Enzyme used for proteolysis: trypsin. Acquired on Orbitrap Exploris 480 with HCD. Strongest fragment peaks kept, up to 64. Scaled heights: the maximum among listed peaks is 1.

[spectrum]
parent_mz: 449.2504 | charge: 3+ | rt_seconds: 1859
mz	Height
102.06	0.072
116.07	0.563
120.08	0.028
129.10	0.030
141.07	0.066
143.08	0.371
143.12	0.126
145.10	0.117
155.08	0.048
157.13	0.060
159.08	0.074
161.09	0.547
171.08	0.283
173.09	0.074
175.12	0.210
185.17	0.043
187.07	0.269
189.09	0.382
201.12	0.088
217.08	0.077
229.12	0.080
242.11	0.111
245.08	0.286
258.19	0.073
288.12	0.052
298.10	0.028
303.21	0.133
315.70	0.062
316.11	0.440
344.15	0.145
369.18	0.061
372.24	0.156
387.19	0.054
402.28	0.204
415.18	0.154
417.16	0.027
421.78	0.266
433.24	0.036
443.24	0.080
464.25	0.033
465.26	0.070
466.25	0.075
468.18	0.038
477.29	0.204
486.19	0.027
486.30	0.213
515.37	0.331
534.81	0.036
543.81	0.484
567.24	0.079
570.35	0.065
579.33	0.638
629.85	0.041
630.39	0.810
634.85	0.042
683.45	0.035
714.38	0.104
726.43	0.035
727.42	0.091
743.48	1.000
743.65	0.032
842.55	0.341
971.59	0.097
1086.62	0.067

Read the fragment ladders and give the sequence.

A neutral mass of 1344.729 Da follows from the precursor at m/z 449.2504 with charge 3+.

y ladder, read from the C-terminal end, beginning with water plus a proton (19.018):
y1 175.12: +156.10 = R
y2 303.21: +128.09 = K
y3 402.28: +99.07 = V
y4 515.37: +113.09 = L/I
y5 630.39: +115.02 = D
y6 743.48: +113.09 = L/I
y7 842.55: +99.07 = V
y8 971.59: +129.04 = E
y9 1086.62: +115.03 = D
Last y ion to MH+: 259.12 = a gap (could be C + R, or K + M, or M + Q, in either order)

That gives (259.12 Da)DEVLDLVKR; these steps do not settle the rest. I and L are not distinguished.

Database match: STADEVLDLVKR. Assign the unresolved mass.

Gap 259.12 -> STA (259.117)
Whole peptide: calculated 1344.725 Da, measured 1344.729.

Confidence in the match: 99%
Matched peaks: 175.12 -> y1 | 303.21 -> y2 | 402.28 -> y3 | 515.37 -> y4 | 258.19 -> y4++ | 630.39 -> y5 | 315.70 -> y5++ | 743.48 -> y6 | 372.24 -> y6++ | 842.55 -> y7 | 421.78 -> y7++ | 971.59 -> y8 | 486.30 -> y8++ | 1086.62 -> y9 | 543.81 -> y9++ | 579.33 -> y10++ | 629.85 -> y11++ | 189.09 -> b2 | 477.29 -> y8-H2O++ | 534.81 -> y9-H2O++ | 171.08 -> b2-H2O | 242.11 -> b3-H2O | 161.09 -> a2 | 443.24 -> precursor-H2O+++ | 145.10 -> internal-TA-CO | 155.08 -> internal-TA-H2O | 159.08 -> internal-AD-CO | 173.09 -> internal-TA | 187.07 -> internal-AD | 201.12 -> internal-EV-CO | 217.08 -> internal-DE-CO | 229.12 -> internal-EV | 245.08 -> internal-DE | 288.12 -> internal-TAD | 298.10 -> internal-ADE-H2O | 316.11 -> internal-ADE | 344.15 -> internal-DEV | 415.18 -> internal-ADEV | 417.16 -> internal-TADE | 102.06 -> immonium E